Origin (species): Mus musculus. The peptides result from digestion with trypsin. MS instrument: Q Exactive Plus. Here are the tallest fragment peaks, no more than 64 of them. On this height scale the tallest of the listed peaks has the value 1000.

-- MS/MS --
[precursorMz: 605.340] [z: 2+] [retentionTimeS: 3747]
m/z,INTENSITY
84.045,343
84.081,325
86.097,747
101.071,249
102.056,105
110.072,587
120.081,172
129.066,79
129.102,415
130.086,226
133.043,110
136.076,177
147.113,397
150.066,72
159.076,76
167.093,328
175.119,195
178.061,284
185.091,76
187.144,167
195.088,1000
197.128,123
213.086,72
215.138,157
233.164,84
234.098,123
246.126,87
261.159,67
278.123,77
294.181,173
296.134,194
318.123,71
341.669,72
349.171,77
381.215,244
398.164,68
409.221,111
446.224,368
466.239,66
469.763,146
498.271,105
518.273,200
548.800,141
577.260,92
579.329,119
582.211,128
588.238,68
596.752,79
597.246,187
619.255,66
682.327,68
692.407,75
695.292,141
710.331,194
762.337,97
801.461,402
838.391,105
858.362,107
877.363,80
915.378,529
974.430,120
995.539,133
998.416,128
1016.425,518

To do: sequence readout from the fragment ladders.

Neutral mass 1208.665 Da (precursor m/z 605.340, 2+).

The y series is read from the C-terminus and starts from water plus a proton (19.018):
y1 147.113: +128.095 = K
y2 294.181: +147.068 = F
y3 381.215: +87.034 = S
y4 518.273: +137.058 = H
y? 801.461: +283.188 = unidentified residues
y? 995.539: +194.078 = a gap (could be G + H, in either order)
Gap between the last y ion and the whole peptide (MH+): 214.13 = a gap (could be L/I + T, in either order)

The b series goes from the N-terminus, and its starting value is a proton (1.007):
b2 215.138: +214.131 = a gap (could be L/I + T, in either order)
b4 409.221: +194.083 = a gap (could be G + H, in either order)
b5 466.239: +57.018 = G
b6 579.329: +113.090 = L/I
b7 692.407: +113.078 = L/I

The steps fix [gap 214.131][gap 194.083]GLLHSFK, where a mass stands for residues that they leave open. Read L as L or I.

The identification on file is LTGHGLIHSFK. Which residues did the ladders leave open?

214.131: LT, 214.132 by calculation
194.083: GH, 194.080 by calculation
Calculated mass 1208.667 Da; observed 1208.665 Da.

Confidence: 99%
Explained peaks:
ion	m/z
Imm-L/I	86.097
Imm-H	110.072
y1-18	129.102
y7	801.461
y1	147.113
Imm-K-17	84.081
y3	381.215
y1-17	130.086
y4	518.273
int. TGH	296.134
y2	294.181
Imm-F	120.081
a2	187.144
b2	215.138
y8(2+)	469.763
y10(2+)	548.800
y9	995.539
b2-18	197.128
b6	579.329
b4	409.221
y9(2+)	498.271
int. TGH-18	278.123
b7	692.407
b5	466.239